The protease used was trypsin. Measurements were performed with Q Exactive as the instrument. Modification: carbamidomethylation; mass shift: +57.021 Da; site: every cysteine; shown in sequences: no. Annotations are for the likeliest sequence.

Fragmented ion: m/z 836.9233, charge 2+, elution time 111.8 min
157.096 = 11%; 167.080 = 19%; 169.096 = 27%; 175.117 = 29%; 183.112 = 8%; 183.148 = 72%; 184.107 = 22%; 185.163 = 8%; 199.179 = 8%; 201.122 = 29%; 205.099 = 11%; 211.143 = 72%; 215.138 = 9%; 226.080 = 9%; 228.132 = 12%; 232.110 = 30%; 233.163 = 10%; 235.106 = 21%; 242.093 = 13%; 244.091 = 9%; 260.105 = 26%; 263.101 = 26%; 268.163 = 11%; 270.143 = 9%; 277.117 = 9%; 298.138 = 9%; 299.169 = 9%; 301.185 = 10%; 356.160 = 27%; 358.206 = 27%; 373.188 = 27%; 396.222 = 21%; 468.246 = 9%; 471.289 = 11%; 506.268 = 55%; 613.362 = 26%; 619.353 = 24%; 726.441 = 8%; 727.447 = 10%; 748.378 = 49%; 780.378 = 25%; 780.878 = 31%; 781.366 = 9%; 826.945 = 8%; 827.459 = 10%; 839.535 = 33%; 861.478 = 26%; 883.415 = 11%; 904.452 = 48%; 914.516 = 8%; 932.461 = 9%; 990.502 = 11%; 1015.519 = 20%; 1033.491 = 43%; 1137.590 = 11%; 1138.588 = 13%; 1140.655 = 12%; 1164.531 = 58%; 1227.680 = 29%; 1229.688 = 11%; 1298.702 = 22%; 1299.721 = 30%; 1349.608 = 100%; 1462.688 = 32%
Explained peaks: 1349.61: y12; 183.15: a2; 211.14: b2; 1164.53: y10; 904.45: y8; 1033.49: y9; 1462.69: y13; 780.88: y14++ iso1; 175.12: y1; 780.38: y14++; 396.22: internal PIGQ; 268.16: internal PIG; 299.17: internal IGQ
Sequence: LPIGQMEGVEEMLAR
Chance of being right: 99%
Modified residues: none; Theoretical neutral mass: 1671.8324 Da; Bonds covered: 7 of 14; Measured neutral mass: 1671.832 Da